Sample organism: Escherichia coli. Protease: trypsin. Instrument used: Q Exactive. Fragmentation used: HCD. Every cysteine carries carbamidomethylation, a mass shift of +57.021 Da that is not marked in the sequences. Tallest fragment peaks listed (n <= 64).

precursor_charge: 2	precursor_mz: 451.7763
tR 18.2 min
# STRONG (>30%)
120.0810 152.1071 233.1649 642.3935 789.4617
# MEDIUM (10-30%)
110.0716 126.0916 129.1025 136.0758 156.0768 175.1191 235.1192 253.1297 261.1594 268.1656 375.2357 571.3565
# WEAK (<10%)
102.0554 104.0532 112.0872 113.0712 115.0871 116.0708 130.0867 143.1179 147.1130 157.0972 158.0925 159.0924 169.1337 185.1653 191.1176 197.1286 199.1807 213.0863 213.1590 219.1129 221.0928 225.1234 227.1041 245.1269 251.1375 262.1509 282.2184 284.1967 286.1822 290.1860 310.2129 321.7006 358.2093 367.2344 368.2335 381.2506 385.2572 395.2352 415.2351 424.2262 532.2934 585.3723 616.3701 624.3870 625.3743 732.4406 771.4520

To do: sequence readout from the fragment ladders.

The precursor ion at m/z 451.7763 carries charge 2+, so its neutral mass is 901.538 Da.

y fragments, read from the C-terminus, starting with one water and one proton (19.018):
y1 175.1191: +156.1013 = R
y2 262.1509: +87.0318 = S
y3 375.2357: +113.0848 = L/I
y ion 571.3565: +196.1208 = tentatively P + V, order unknown
y ion 642.3935: +71.0370 = A
y ion 789.4617: +147.0682 = F
Beyond the last y ion, up to the whole peptide (MH+): 113.08 = L/I

From these steps alone: LFA[196.1208 Da]LSR. Read L as L or I.

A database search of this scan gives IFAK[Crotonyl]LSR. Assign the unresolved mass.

The gap of 196.1208 is K[Crotonyl], calculated 196.121.
Its calculated mass is 901.539 Da, and the precursor gives 901.538.

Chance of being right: 0.99
Ions assigned: 112.0872 R-NH3 immonium; 120.0810 F immonium; 158.0925 y1-NH3; 175.1191 y1; 191.1176 internal-FA-CO; 219.1129 internal-FA; 233.1649 a2; 245.1269 y2-NH3; 261.1594 b2; 262.1509 y2; 268.1656 internal-AK[Crotonyl]; 282.2184 internal-K[Crotonyl]L-CO; 286.1822 y4²⁺; 310.2129 internal-K[Crotonyl]L; 321.7006 y5²⁺; 358.2093 y3-NH3; 375.2357 y3; 381.2506 internal-AK[Crotonyl]L; 395.2352 y6²⁺; 415.2351 internal-FAK[Crotonyl]; 571.3565 y4; 642.3935 y5; 771.4520 y6-H2O; 789.4617 y6